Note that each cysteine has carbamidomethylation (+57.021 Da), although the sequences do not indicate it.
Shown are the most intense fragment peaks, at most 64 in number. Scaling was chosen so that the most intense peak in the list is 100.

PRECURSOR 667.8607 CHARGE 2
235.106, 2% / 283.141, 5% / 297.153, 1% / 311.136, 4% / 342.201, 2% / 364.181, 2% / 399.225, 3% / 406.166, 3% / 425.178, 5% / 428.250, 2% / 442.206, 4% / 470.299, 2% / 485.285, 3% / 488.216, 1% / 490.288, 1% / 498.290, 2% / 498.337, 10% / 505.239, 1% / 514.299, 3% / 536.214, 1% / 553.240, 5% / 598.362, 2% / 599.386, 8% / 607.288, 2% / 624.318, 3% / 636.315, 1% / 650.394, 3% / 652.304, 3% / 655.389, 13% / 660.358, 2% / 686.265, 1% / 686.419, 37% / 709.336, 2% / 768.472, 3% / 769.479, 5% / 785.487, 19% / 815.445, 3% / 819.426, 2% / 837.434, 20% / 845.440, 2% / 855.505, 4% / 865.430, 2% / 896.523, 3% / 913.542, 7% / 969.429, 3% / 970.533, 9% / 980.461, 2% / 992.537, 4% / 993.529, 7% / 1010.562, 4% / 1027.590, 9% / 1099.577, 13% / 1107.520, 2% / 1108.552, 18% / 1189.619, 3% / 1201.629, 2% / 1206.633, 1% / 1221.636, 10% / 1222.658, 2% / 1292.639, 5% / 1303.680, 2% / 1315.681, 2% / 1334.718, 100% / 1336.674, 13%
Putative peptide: IIDGVPVEITEK with a sodium ion in place of a proton (+21.982 Da); the site is not settled
Posterior probability: 90%
Source protein: Periostin (POSTN, Q15063)
Location: 736-747
Marked peaks:
1334.718	precursor
837.434	y7
1108.552	y10
1221.636	y11
993.529	y9
399.225	b4
498.290	b5
470.299	a5
845.440	b8
819.426	y7-H2O
342.201	b3
490.288	y4

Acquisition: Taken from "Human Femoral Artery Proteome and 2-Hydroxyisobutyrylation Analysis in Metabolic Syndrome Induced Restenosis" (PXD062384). The sample analysed here came from Homo sapiens. Enzymatic digestion was performed using trypsin. These spectra were measured on timsTOF Pro. Processing: isotope clusters collapsed and converted to charge 1; other peaks left as measured.